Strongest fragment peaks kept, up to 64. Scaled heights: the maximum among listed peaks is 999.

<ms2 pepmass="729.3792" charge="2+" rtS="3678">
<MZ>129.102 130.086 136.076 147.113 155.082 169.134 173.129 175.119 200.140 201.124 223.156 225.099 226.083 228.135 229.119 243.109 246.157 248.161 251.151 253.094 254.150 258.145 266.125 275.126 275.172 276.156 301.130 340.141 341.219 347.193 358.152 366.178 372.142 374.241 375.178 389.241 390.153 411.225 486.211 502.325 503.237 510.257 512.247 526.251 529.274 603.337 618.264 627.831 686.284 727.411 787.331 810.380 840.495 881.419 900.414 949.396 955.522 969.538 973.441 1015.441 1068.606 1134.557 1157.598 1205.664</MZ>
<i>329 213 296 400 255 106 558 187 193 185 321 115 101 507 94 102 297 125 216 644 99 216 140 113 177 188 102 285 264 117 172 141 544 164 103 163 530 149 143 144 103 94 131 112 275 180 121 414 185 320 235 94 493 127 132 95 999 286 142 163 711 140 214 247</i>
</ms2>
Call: DHHIDIVVGPEAR (prob. 0.99)
Formula: C63H100N20O20; Theoretical neutral mass: 1456.7423 Da; Share of listed intensity explained: 40%; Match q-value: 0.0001; Organism: Fusobacterium nucleatum; Residues the ladder does not order: D1-H2, G9-E11
Annotation:
| m/z | ion |
|---|---|
| 955.522 | y(9) |
| 1068.606 | y(10) |
| 253.094 | b(2) |
| 372.142 | b(3)-H2O |
| 390.153 | b(3) |
| 840.495 | y(8) |
| 727.411 | y(7) |
| 246.157 | y(2) |
| 529.274 | y(5) |
| 1205.664 | y(11) |
| 175.119 | y(1) |
| 603.337 | y(11) 2+ |
| 366.178 | b(6) 2+ |
| 512.247 | y(5)-NH3 |
| 618.264 | b(5) |
| 225.099 | a(2) |
| 503.237 | b(4) |
| 254.150 | int(VGP) |

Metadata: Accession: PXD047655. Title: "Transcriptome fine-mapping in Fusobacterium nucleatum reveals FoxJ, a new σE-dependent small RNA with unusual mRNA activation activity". Sampled organism(s): Fusobacterium nucleatum subsp. nucleatum ATCC 23726. The sample: strain: ATCC 23726; material: cells; genome: NZ_CP028109.1. Digestion of the proteins employed trypsin. Run on Orbitrap Fusion, fragmented with HCD.